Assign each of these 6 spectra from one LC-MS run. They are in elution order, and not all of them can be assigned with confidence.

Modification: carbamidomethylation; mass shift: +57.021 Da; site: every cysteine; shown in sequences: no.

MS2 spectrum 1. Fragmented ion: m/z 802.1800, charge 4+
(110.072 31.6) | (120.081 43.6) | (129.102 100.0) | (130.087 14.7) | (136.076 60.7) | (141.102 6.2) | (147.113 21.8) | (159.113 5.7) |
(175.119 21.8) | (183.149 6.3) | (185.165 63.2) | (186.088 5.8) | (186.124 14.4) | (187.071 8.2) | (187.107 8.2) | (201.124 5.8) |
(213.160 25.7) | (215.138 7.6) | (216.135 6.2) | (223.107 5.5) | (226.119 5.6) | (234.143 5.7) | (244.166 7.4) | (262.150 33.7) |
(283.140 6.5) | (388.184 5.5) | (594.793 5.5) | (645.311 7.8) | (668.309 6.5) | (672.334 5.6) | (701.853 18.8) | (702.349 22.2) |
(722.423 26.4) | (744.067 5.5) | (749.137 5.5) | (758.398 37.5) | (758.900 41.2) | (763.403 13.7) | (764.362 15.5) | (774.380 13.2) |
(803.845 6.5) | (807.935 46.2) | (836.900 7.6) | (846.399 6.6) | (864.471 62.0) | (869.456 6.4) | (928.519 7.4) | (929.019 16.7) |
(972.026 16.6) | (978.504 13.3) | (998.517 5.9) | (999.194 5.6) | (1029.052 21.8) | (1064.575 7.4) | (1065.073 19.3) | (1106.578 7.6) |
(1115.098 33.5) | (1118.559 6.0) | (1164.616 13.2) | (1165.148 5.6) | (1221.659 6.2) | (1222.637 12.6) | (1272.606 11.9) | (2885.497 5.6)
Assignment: IVSGKDYNVTANSKLVIITAGARQQEGESR selected as M+1
Confidence: 0.90
Modifications: none
Intensity explained: 62%
Bond coverage: 16 of 29
Annotated peaks: 136.076 (imm(Y)), 159.113 (VS-CO internal), 175.119 (y1), 185.165 (a2), 186.088 (AN internal), 186.124 (GK internal), 187.071 (EG internal), 187.107 (VS internal), 201.124 (VT internal), 213.160 (b2), 215.138 (IT internal), 216.135 (SK internal), 262.150 (y2), 388.184 (SGKD internal), 594.793 (y11^2+), 645.311 (y12^2+), 701.853 (y13^2+), 702.349 (y13^2+ isotope), 758.398 (y14^2+), 758.900 (y14^2+ isotope), 763.403 (b7), 807.935 (y15^2+), 864.471 (y16^2+), 928.519 (y17^2+), 929.019 (y17^2+ isotope), 972.026 (y18^2+), 1029.052 (y19^2+), 1064.575 (y20^2+), 1065.073 (y20^2+ isotope), 1106.578 (y21-NH3^2+), 1115.098 (y21^2+), 1164.616 (y22^2+), 1221.659 (y23^2+), 1272.606 (y12-NH3)

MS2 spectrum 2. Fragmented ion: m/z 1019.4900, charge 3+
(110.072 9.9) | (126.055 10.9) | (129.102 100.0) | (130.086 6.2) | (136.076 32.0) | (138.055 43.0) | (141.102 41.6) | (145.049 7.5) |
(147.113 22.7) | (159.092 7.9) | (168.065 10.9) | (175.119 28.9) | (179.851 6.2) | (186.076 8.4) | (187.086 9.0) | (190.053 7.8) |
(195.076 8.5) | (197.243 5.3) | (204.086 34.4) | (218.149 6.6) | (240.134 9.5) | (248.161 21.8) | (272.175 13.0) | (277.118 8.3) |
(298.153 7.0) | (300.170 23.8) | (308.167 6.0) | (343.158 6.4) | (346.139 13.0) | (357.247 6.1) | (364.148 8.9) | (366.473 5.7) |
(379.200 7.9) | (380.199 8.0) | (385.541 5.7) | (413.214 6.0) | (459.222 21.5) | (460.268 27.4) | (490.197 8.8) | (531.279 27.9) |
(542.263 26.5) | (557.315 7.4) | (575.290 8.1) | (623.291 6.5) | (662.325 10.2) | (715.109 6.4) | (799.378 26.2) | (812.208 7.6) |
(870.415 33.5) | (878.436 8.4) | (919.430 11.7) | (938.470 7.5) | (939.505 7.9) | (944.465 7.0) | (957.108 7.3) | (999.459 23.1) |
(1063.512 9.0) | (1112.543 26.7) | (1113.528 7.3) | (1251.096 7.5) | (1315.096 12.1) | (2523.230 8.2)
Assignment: LWKEEEDGQWKEEQKLEAHSDWVR selected as M+1
Confidence: 0.60
Not ruled out: LWKEEEDGQWKEEQ(deam)KLEAHSDWVR (confidence 0.25)
Annotated peaks (first sequence): 110.072 (imm(H)), 159.092 (imm(W)), 175.119 (y1), 272.175 (a2), 300.170 (b2), 460.268 (y3), 557.315 (b4), 575.290 (y4), 662.325 (y5), 799.378 (y6), 870.415 (y7), 919.430 (y22^3+), 999.459 (y8), 1063.512 (y17^2+), 1112.543 (y9)

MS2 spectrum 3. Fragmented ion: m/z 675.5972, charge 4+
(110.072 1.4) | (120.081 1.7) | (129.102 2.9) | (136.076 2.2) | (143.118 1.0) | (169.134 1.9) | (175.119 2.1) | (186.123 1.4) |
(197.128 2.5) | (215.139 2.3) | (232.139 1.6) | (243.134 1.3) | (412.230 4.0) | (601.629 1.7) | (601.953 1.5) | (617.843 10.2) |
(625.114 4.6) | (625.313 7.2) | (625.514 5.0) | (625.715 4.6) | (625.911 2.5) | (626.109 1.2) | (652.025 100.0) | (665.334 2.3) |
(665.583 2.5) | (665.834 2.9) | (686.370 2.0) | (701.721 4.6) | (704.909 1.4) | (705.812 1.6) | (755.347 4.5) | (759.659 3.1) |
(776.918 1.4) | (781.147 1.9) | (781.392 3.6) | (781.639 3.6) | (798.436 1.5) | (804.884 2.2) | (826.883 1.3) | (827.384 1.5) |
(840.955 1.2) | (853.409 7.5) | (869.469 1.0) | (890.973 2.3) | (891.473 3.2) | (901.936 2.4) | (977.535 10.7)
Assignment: NVDKVLEVPPVVYSRQEQEEEGR
Confidence: 0.90
Modifications: none
Intensity explained: 17%
Bond coverage: 8 of 22
Annotated peaks: 136.076 (imm(Y)), 175.119 (y1), 186.123 (a2), 232.139 (y2), 601.629 (y15^3+), 705.812 (y11^2+), 755.347 (y12^2+), 798.436 (b7), 804.884 (y13^2+), 853.409 (y14^2+), 901.936 (y15^2+), 977.535 (b9-NH3)

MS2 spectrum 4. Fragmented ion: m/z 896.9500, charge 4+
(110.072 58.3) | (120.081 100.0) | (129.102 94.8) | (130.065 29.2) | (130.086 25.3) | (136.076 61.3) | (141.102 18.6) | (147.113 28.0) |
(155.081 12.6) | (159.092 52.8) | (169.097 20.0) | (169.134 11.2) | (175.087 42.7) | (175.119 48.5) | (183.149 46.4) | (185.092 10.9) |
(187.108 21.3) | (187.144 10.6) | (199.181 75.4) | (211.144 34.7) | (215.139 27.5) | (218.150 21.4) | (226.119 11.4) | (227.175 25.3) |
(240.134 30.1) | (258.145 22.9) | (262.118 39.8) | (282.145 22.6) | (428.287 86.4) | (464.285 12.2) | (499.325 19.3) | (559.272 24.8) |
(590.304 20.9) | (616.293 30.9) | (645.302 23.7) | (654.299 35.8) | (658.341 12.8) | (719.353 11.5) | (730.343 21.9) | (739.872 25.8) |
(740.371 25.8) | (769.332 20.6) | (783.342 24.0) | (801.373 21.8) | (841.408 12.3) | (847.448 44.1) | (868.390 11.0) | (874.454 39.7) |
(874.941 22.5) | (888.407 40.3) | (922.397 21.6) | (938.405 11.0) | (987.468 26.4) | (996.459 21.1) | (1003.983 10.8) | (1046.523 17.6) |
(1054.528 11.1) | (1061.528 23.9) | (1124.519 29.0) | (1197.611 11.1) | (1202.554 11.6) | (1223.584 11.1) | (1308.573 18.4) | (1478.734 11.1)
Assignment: EKSQDGGELTSPALGLASHQVPPSPLVSANGPGEEK selected as M+1
Confidence: 0.50
Not ruled out: EKSQDGGELTSPALGLASHQ(deam)VPPSPLVSANGPGEEK (confidence 0.20); EKSQ(deam)DGGELTSPALGLASHQVPPSPLVSANGPGEEK (confidence 0.15)
Annotated peaks (first sequence): 110.072 (imm(H)), 129.102 (y1-H2O), 130.086 (y1-NH3), 147.113 (y1), 240.134 (b2-H2O), 258.145 (b2), 282.145 (PPS internal), 559.272 (y5), 590.304 (y12-H2O^2+), 616.293 (y6), 730.343 (y7), 739.872 (y15^2+), 740.371 (y15^2+ isotope), 801.373 (y8), 888.407 (y9), 987.468 (y10), 1003.983 (b20^2+), 1197.611 (y12), 1478.734 (y15)

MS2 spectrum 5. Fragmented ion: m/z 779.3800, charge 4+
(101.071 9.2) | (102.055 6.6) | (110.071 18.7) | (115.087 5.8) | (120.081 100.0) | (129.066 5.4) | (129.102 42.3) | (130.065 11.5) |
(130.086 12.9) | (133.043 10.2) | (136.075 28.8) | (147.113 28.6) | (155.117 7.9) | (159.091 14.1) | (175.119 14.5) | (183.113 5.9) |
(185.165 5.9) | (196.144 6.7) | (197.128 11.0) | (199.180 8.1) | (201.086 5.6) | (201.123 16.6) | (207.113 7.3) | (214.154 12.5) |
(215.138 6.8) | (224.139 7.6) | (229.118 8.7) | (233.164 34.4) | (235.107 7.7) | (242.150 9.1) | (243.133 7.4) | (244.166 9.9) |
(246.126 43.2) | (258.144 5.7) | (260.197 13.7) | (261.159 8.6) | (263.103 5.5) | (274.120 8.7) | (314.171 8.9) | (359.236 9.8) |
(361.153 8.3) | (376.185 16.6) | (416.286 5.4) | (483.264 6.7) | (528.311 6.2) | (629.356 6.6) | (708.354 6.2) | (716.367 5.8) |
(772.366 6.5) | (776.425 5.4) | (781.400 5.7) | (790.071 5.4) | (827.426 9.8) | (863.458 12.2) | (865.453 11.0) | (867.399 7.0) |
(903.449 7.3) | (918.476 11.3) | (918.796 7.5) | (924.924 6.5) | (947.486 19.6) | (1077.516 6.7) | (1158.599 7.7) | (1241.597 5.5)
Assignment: CLSCILAQ(deam)QPDRLRDEELAELEDALR
Confidence: 0.30
Not ruled out: CLSCILAQQ(deam)PDRLRDEELAELEDALR (confidence 0.30); CLSCILAQQPDRLRDEELAELEDALR selected as M+1 (confidence 0.25)
Annotated peaks (first sequence): 101.071 (imm(Q)), 102.055 (imm(E)), 133.043 (a1), 175.119 (y1), 246.126 (a2), 274.120 (b2), 359.236 (y3), 361.153 (b3), 790.071 (y20^3+), 827.426 (y7-H2O), 865.453 (y22^3+), 918.796 (y23^3+), 1158.599 (y10)

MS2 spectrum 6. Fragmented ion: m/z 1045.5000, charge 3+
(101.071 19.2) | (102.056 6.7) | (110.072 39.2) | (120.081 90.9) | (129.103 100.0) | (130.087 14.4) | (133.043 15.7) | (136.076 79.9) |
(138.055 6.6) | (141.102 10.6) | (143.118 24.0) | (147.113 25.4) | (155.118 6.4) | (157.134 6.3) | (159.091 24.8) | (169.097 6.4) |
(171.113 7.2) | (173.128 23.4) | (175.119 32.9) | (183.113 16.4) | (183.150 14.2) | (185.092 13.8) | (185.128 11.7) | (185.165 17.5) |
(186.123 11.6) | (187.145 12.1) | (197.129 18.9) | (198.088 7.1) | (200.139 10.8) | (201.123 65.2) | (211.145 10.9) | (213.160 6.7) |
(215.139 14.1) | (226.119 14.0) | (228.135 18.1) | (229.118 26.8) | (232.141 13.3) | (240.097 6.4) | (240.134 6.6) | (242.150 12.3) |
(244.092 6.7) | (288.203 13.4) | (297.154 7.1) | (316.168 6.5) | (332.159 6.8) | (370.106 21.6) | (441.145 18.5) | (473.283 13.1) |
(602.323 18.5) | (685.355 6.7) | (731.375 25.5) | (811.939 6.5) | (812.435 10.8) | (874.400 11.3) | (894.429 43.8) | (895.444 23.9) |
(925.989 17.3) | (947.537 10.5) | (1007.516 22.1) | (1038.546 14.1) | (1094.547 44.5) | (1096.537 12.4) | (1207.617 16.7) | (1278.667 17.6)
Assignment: QDGKYFTQGNCVNLTEALSLYEEQLGR selected as M+1
Confidence: 0.35
Not ruled out: QDGKYFTQGNCVN(deam)LTEALSLYEEQLGR (confidence 0.30); QDGKYFTQGN(deam)CVNLTEALSLYEEQLGR (confidence 0.15); QDGKYFTQ(deam)GNCVNLTEALSLYEEQLGR (confidence 0.10)
Annotated peaks (first sequence): 101.071 (a1), 102.056 (imm(E)), 120.081 (imm(F)), 133.043 (imm(C(cam))), 136.076 (imm(Y)), 175.119 (y1), 232.141 (y2), 244.092 (b2), 473.283 (y4), 602.323 (y5), 731.375 (y6), 894.429 (y7), 1007.516 (y8), 1094.547 (y9), 1207.617 (y10), 1278.667 (y11)

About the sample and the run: The analysed material came from Homo sapiens. Recorded for this sample: material: primary fibroblasts; treatment: interleukin 1-beta; extract: cytoplasmic fraction; method: Q Exactive, data-dependent, label-free. Digestion of the proteins employed trypsin. How were the ions fragmented? By HCD.